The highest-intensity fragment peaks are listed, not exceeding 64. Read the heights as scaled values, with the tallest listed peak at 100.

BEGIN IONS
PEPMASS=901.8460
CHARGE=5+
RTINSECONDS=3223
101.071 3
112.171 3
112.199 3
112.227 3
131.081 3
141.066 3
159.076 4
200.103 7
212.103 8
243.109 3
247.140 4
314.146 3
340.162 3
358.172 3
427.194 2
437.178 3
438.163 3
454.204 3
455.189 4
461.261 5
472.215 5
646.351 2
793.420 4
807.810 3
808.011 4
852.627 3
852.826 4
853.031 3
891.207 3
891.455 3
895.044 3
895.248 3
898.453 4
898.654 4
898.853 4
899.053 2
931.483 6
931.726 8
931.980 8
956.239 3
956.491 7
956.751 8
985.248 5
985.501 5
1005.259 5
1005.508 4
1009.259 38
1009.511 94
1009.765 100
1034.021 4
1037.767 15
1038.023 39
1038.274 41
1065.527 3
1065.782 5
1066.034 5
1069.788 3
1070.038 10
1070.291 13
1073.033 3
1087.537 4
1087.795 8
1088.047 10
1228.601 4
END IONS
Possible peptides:
* GTAQNPDVYFQGRETVNRFYEATPAIVQNAMDKFAELTGR - 0.60
* something unlisted - 0.40
Observed mass: 4504.194 Da
Assigned peaks: {"101.071": "imm(Q)", "131.081": "a2", "141.066": "b2-H2O", "159.076": "b2", "212.103": "b3-H2O", "340.162": "b4-H2O", "358.172": "b4", "454.204": "b5-H2O", "455.189": "b5-NH3", "461.261": "y8^2", "472.215": "b5", "646.351": "y6", "793.420": "y7", "1073.033": "y20-NH3^2"}

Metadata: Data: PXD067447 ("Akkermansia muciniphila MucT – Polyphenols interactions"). The sample analysed here came from Akkermansia muciniphila ATCC BAA-835. Sample conditions: strain: MucT (ATCC BAA-835); material: cells; medium: basal medium; treatment: vehicle control; time: 12 h. The digest was prepared with trypsin. Measured on Orbitrap Exploris 480 (HCD).